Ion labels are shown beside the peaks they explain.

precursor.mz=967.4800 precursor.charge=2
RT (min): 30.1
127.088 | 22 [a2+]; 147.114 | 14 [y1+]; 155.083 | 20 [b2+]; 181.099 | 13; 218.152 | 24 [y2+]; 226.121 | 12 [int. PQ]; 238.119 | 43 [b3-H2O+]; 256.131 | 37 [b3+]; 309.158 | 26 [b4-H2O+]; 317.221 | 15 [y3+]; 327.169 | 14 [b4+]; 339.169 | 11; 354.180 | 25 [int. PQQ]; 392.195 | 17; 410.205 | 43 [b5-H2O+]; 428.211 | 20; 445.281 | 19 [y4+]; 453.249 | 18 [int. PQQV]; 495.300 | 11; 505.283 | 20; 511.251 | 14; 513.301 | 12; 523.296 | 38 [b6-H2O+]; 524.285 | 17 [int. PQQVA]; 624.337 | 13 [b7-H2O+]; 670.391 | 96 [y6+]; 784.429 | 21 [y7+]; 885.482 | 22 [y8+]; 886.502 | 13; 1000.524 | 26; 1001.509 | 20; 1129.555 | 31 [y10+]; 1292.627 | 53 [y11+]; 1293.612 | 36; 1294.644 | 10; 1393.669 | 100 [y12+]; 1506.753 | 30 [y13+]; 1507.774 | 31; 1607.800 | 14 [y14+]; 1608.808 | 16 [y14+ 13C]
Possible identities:
* GPTATITYEDTNPQQVAK (99%)
Formula: C83H132N22O31 | Calculated monoisotopic mass: 1932.9429 Da | Precursor error: +1.3 ppm | Explained intensity: 75% | Protein match: Large ribosomal subunit protein uL10m (MRPL11, P36521) | Taxon: Saccharomyces cerevisiae | Order not fixed by the main ion series: G1-P2, E9-D10, P13-Q14

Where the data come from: The sample is from Saccharomyces cerevisiae. The study screens AMPylated (and phosphorylated) proteins in yeast mitochondria from wild-type cells and cells lacking the SelO-family AMPylase Fmp40. Percoll-purified mitochondria from both strains were analysed label-free, alongside Trx3-myc pull-downs from both backgrounds. A role for Atp16 serine 29 modification in ATP synthase coupling was then tested with point mutants. Digestion was done with trypsin. Fragmentation type: HCD.